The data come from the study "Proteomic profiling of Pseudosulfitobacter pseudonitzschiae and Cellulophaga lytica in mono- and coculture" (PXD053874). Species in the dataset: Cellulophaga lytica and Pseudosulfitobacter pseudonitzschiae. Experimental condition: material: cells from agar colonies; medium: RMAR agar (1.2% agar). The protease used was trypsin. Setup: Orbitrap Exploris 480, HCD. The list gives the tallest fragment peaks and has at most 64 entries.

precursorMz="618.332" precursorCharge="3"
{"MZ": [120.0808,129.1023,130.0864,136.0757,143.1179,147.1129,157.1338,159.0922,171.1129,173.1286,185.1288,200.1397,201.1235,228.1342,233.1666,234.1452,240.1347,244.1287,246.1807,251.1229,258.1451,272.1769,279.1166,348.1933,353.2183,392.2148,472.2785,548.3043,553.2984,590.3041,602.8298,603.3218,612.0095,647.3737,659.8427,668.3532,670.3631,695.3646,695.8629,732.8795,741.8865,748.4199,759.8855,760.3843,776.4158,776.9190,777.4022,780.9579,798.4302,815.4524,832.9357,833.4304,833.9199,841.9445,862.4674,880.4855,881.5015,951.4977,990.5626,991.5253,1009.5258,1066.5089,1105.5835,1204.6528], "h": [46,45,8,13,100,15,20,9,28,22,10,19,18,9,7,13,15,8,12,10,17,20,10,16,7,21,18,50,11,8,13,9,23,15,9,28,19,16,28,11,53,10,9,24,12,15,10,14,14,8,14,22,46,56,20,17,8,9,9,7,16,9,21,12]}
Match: GISIFMVDKNTVGVSASK
Chance of being right: 0.99
PTMs: none | Molecular formula: C81H137N21O26S | Matched intensity: 62% | Cleavages seen: 13 of 17 | Source protein: Isovaleryl-CoA dehydrogenase (Celly_0535, F0RA41) | Residues: 182-199 | Taxon: Cellulophaga lytica | Precursor neutral mass: 1851.974 Da
Peak identities: y1 (147.1129), y2 (234.1452), y4 (392.2148), y6 (548.3043), y7 (647.3737), y9 (862.4674), y10 (990.5626), y12 (1204.6528), y12(2+) (602.8298), y13(2+) (668.3532), y14(2+) (741.8865), y15(2+) (798.4302), y16(2+) (841.9445), b2 (171.1129), b3 (258.1451), b9 (991.5253), b10 (1105.5835), y1-H2O (129.1023), y1-NH3 (130.0864), y13-NH3(2+) (659.8427), y14-H2O(2+) (732.8795), y16-H2O(2+) (832.9357), y16-NH3(2+) (833.4304), b3-H2O (240.1347), b4-H2O (353.2183), a2 (143.1179), internal IS-CO (173.1286), internal IS (201.1235), internal DK (244.1287), internal FM-CO (251.1229), internal FM (279.1166), internal SIF (348.1933), F immonium (120.0808)